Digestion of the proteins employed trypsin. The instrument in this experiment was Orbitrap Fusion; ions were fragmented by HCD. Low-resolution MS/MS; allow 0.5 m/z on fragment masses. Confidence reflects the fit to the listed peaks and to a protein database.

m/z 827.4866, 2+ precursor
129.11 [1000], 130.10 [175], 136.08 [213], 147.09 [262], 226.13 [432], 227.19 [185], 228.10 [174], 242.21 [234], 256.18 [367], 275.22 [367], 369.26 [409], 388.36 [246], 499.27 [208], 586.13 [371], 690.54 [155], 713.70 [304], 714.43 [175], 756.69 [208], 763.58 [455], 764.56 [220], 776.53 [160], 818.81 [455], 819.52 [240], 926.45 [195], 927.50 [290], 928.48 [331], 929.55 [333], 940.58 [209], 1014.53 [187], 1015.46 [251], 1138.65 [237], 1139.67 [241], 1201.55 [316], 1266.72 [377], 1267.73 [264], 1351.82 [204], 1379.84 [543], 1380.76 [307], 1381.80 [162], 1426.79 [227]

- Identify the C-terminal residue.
  K, lysine.

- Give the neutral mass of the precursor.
  M = (m/z − 1.00728) × 2 = 1652.959 Da.

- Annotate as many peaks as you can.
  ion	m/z
y1-18	129.11
y1	147.09
b3	256.18
y2	275.22
b4	369.26
y3	388.36
y4-17	499.27
y10^2	586.13
b13^2	690.54
y13^2	756.69
parent-18^2	818.81
y8	929.55
b11	1138.65
b12	1266.72
a13	1351.82
b13	1379.84
b13 M+1	1380.76

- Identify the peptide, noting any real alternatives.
  1. AALLDQIREGAQLKK, 0.99